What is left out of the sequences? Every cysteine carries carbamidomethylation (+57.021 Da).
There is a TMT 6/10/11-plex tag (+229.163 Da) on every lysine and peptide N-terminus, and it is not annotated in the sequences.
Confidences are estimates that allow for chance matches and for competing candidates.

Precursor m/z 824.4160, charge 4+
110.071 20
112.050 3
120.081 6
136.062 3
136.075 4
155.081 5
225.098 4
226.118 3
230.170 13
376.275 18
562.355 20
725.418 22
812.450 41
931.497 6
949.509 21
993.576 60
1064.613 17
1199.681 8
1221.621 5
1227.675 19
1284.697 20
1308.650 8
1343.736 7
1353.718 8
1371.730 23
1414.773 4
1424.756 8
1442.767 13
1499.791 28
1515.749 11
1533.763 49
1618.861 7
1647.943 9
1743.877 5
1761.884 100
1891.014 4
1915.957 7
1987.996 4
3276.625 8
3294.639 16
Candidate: KQYDAYGSAGFDPGASGSQHSYWK [99%]
Calculated mass: 3293.6350 Da
Intensity explained: 94%
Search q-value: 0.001
From protein: DnaJ homolog subfamily A member 3, mitochondrial (DNAJA3, Q96EY1)
Location: 152-175
Protein's organism: Homo sapiens
Measured neutral mass: 3293.635 Da
Ion assignments:
mz,ion
110.071,immonium H
120.081,immonium F
136.075,immonium Y
155.081,internal-PG
225.098,internal-HS
226.118,internal-PGA
230.170,whole tag
376.275,y1
562.355,y2
725.418,y3
812.450,y4
931.497,y5-H2O
949.509,y5
993.576,b4
1064.613,b5
1199.681,a6
1221.621,y8
1227.675,b6
1284.697,b7
1308.650,y9
1343.736,a8
1353.718,b8-H2O
1371.730,b8
1414.773,a9
1424.756,b9-H2O
1442.767,b9
1499.791,b10
1515.749,y12-H2O
1533.763,y12
1743.877,b12-H2O
1761.884,b12
1915.957,b14
3294.639,precursor

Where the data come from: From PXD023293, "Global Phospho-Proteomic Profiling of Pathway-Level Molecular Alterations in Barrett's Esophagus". The analysed material came from Homo sapiens. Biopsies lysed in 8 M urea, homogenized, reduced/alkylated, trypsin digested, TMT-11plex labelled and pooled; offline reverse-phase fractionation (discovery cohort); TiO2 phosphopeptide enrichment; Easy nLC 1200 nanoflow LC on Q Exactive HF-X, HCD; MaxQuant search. The protein sample was treated with trypsin for digestion. Source instrument: Q Exactive HF-X. Fragment peaks have been charge-reduced to 1+ wherever their charge could be determined.